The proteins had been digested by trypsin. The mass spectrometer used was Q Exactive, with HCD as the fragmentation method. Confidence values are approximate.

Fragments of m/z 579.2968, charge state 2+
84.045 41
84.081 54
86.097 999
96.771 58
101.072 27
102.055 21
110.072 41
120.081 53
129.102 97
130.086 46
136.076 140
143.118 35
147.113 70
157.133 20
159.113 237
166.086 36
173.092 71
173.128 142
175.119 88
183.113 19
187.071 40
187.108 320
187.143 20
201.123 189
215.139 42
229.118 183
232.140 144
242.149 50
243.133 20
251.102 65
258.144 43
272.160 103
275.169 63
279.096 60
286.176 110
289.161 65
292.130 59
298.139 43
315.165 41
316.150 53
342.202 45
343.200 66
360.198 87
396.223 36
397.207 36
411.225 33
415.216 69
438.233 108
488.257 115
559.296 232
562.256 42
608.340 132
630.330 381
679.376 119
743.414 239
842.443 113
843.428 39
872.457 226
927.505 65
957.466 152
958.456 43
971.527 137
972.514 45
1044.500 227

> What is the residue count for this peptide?
Residues: 10.

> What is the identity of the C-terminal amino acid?
Lysine [K].

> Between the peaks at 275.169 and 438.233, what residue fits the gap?
Subtraction gives 163.064, which matches the residue mass of tyrosine (Y) (163.063).

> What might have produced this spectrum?
ISDYAGLYQK [0.99]

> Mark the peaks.
86.097 = imm. L/I, 1044.500 = y9, 201.123 = b2, 957.466 = y8, 173.128 = a2, 136.076 = imm. Y, 608.340 = y5, 679.376 = y6, 842.443 = y7, 438.233 = y3, 129.102 = y1-H2O, 147.113 = y1, 275.169 = y2, 292.130 = internal YAG, 84.081 = imm. K-NH3, 316.150 = b3, 242.149 = internal AGL, 130.086 = y1-NH3, 298.139 = b3-H2O, 258.144 = y2-NH3, 84.045 = imm. Q-NH3, 101.072 = imm. Q, 183.113 = b2-H2O

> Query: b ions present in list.
b2 and b3.

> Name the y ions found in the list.
y1, y2, y3, y5, y6, y7, y8 and y9.